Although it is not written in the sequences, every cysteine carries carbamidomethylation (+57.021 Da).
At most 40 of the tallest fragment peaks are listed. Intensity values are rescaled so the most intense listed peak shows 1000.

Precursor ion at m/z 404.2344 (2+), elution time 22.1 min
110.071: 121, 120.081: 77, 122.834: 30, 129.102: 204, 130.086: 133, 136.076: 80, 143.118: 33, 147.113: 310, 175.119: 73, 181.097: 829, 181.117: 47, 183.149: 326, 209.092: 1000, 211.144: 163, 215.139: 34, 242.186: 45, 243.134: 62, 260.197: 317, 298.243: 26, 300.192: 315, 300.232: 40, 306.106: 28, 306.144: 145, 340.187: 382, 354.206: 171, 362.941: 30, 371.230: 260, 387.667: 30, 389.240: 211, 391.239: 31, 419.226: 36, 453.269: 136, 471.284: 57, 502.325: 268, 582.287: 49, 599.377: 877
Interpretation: [-18.0106]-EPPLELK
Certainty: 0.75
Close rivals: nothing close
Assigned peaks:
129.102,y(1)-H2O+
130.086,y(1)-NH3+
147.113,y(1)+
181.097,a(2)+
183.149,int(PL-CO)
209.092,b(2)+
211.144,int(PL)
215.139,int(LE-CO)
242.186,y(2)-H2O+
243.134,int(LE)
260.197,y(2)+
300.192,y(5)++
306.144,b(3)+
340.187,int(PLE)
371.230,y(3)-H2O+
389.240,y(3)+
419.226,b(4)+
453.269,int(PLEL)
502.325,y(4)+
599.377,y(5)+

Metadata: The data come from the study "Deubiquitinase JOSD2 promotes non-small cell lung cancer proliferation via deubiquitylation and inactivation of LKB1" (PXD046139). The sample was obtained from Homo sapiens. Sample conditions: material: cell lysate affinity pull-down. Digestion protease: trypsin. The peptide ions were fragmented by HCD; the mass spectrometer was Q Exactive Plus.